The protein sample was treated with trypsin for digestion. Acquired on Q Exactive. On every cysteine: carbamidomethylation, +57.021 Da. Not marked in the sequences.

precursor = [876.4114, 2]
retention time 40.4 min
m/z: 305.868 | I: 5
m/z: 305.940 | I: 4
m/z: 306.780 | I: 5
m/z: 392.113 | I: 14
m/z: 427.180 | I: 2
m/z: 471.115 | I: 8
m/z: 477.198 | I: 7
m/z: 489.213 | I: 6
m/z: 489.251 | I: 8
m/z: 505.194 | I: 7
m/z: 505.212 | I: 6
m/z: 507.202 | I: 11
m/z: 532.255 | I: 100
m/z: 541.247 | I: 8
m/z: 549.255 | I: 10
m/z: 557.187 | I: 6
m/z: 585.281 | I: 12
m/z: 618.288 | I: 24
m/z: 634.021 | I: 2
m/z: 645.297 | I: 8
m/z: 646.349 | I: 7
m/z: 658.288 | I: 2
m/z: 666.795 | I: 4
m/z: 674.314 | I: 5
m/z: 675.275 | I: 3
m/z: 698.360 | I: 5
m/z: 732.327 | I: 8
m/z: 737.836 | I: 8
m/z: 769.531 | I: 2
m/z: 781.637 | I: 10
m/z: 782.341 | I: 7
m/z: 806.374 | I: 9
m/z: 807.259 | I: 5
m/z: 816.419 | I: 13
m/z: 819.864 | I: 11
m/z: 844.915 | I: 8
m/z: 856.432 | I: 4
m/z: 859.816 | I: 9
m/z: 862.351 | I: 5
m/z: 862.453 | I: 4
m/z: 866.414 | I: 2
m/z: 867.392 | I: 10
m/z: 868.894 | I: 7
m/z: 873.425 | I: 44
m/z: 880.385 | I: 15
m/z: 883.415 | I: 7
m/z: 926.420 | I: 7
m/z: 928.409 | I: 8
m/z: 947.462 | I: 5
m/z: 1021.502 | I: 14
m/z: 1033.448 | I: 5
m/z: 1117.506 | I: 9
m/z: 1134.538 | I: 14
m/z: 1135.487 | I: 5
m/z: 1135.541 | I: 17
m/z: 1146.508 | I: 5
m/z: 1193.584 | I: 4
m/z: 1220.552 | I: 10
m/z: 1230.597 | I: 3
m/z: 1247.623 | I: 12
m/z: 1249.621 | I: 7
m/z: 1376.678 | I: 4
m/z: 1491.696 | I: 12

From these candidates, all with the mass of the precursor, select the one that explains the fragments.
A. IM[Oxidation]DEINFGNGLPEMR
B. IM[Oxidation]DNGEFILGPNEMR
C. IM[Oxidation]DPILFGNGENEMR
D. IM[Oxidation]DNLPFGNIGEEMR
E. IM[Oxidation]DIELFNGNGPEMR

A fits best. Compare the matched b and y ions: 12 for A, 5 for B, 4 for C, 3 for D and 7 for E.

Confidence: very strong
Fragment annotation: 392.113 internal M[Oxidation]DE, 505.194 b(4), 532.255 y(4), 618.288 b(5), 732.327 b(6), 737.836 y(13)-NH3++, 816.419 y(7), 819.864 y(14)++, 862.351 b(7)-NH3, 867.392 prec-H2O++, 873.425 y(8), 1033.448 b(9)-NH3, 1117.506 y(10)-NH3, 1134.538 y(10), 1135.541 y(10) iso1, 1220.552 b(11), 1230.597 y(11)-NH3, 1247.623 y(11), 1376.678 y(12), 1491.696 y(13)